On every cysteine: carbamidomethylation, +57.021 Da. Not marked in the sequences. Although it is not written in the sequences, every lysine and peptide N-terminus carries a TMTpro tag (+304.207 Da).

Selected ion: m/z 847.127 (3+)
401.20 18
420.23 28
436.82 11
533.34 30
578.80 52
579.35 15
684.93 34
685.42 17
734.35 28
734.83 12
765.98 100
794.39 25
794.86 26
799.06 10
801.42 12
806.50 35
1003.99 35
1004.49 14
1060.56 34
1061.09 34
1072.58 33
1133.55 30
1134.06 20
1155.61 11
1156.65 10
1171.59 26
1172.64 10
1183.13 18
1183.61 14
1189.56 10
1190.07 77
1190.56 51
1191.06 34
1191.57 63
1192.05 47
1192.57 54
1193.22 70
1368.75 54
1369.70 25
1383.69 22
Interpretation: DLPNGAAEVPDKYTGEVR (0.99)
Modifications: only the fixed ones
Formula: C99[13C]14H181N25[15N]4O36
Theoretical neutral mass: 2538.3575 Da
Backbone bonds with an ion: 10 of 17
Protein: DNA topoisomerase 1 (topA, A0A291QD26)
Position in protein: 45-62
Order taken from the database: P3-G5, P10-D11, K12-E16
Assignments:
y7 1156.65
y7²⁺ 578.80
y9 1368.75
y9²⁺ 684.93
y10²⁺ 734.35
y11²⁺ 799.06
y16²⁺ 1003.99
y17²⁺ 1060.56
b1 420.23
b2 533.34
b5 801.42
b5²⁺ 401.20
b6²⁺ 436.82
b8 1072.58
b9 1171.59
b11 1383.69
b16²⁺ 1133.55
b17²⁺ 1183.13
b9 M+1 1172.64
y9 M+1 1369.70

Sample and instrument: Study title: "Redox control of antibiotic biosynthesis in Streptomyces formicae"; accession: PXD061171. Source species: Streptomyces formicae. Recorded for this sample: material: whole-cell biomass; medium: SFM agar; time: 5 days growth. Digestion enzyme: trypsin. MS2 spectra: CID, acquired on Orbitrap Eclipse. Expect fragment mass errors of up to 0.5 m/z.